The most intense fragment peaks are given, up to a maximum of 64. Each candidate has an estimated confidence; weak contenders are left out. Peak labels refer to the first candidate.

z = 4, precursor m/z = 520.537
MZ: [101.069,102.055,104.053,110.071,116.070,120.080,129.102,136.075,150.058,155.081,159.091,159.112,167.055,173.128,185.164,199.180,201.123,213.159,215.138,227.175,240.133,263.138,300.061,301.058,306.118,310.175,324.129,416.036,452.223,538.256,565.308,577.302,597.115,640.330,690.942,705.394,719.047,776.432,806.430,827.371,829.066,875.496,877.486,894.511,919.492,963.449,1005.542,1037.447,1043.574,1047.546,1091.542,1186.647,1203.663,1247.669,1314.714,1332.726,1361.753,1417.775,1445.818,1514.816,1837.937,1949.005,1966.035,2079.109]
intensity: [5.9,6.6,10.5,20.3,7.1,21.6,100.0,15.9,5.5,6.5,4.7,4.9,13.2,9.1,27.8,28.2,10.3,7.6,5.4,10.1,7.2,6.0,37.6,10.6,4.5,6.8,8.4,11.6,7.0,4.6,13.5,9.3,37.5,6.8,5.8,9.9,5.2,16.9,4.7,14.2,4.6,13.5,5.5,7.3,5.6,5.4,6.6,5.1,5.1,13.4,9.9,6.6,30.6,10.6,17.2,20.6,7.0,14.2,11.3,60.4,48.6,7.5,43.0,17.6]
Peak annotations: 102.055 = E immonium; 104.053 = M immonium; 110.071 = H immonium; 150.058 = y_1; 306.118 = internal GEH-H2O; 324.129 = internal GEH; 452.223 = internal KGEH; 565.308 = b_5; 577.302 = y_5; 705.394 = y_6; 776.432 = y_7; 875.496 = y_8; 919.492 = b_9; 1047.546 = y_10; 1247.669 = y_12; 1417.775 = y_14; 1514.816 = y_15; 1837.937 = y_18; 1949.005 = y_19-NH3; 1966.035 = y_19; 2079.109 = prec
Proposed peptide: IKGEHPGLSIGDVAKKLGEM, probability 0.99
Modified residues: none
Formula: C91H155N25O28S
Matched intensity: 37%
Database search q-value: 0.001
Source protein: High mobility group protein B1 (Hmgb1, P63158)
Location: 113-132
Protein's organism: Mus musculus

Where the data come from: Source organism: Mus musculus. The peptides were measured without protease digestion. MS used: Q Exactive.